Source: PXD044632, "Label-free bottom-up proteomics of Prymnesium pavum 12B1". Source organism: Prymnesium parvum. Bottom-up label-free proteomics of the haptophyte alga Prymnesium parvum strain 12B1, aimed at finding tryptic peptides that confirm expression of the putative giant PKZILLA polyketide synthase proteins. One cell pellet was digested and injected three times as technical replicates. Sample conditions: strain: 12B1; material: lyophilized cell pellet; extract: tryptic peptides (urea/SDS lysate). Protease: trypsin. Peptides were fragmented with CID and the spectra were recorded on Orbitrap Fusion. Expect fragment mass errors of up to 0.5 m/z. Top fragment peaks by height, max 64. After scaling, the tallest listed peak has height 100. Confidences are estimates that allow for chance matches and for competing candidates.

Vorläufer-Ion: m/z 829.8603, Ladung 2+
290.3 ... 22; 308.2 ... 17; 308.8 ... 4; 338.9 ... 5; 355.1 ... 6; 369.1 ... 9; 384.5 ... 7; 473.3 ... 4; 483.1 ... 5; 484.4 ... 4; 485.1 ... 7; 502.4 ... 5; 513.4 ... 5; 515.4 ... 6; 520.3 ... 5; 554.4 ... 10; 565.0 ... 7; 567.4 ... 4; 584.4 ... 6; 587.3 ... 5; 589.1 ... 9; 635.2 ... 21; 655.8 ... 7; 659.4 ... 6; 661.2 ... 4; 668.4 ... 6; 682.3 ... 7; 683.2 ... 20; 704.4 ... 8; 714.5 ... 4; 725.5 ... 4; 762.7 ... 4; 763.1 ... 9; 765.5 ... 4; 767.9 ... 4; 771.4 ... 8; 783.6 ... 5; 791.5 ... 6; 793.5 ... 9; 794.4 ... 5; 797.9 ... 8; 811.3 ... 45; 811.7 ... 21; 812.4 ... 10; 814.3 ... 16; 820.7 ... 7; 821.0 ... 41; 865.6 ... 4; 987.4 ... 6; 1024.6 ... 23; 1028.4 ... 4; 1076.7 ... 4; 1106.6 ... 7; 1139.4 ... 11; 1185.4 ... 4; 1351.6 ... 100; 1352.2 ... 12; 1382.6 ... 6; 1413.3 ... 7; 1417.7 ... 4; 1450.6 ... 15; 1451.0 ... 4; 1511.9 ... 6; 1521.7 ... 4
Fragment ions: y5 at 635.2; y6 at 763.1; y9 at 1139.4; y11 at 1351.6; y12 at 1450.6; y13 at 1521.7; b3 at 308.2; b7(2+) at 369.1; b9 at 1024.6; b3-H2O at 290.3; b5-H2O at 502.4; prec-H2O(2+) at 821.0
Match: HAVPDESC(cam)QPYEAR [0.99]
Modifications: carbamidomethylation on C8
Mass error: -5.7 ppm
Explained intensity: 42%
Backbone bonds with an ion: 7 of 13
Taxon: Prymnesium parvum